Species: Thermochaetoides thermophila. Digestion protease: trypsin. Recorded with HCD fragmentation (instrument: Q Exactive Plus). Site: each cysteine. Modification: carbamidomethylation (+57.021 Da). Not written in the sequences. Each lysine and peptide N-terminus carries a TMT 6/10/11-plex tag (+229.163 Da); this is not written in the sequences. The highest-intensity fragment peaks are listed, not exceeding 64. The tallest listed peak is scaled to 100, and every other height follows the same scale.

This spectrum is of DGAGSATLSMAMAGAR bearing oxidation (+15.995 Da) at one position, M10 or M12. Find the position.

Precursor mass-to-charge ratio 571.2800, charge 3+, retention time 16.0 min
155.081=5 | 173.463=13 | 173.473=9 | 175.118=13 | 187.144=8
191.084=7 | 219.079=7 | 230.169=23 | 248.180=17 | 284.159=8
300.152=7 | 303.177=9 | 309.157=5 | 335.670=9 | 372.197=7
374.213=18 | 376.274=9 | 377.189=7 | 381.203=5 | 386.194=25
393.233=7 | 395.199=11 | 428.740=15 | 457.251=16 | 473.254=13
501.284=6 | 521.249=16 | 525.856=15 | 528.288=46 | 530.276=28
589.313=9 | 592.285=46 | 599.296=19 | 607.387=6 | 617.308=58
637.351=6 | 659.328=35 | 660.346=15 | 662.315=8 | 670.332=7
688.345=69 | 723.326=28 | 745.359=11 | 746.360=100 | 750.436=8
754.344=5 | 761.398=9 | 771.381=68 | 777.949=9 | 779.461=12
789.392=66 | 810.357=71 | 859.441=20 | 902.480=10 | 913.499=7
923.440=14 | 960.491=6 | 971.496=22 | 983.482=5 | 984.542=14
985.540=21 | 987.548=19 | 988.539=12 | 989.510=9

The ion evidence from y5 at 521.249 and y6 at 592.285 matches a modified M12 and not a modification on M10. site: M12 | peptide: DGAGSATLSMAM[Oxidation]AGAR.

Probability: 99%
Fragment ions: 175.118: y1 | 191.084: internal SM-CO | 219.079: internal SM | 230.169: intact tag | 303.177: y3 | 374.213: y4 | 457.251: y5-CH4SO | 473.254: b3 | 521.249: y5 | 528.288: y6-CH4SO | 530.276: b4 | 589.313: a5 | 592.285: y6 | 599.296: b5-H2O | 617.308: b5 | 659.328: y7-CH4SO | 660.346: a6 | 670.332: b6-H2O | 688.345: b6 | 723.326: y7 | 746.360: y8-CH4SO | 761.398: a7 | 771.381: b7-H2O | 789.392: b7 | 810.357: y8 | 859.441: y9-CH4SO | 902.480: b8 | 923.440: y9 | 960.491: y10-CH4SO | 971.496: b9-H2O | 989.510: b9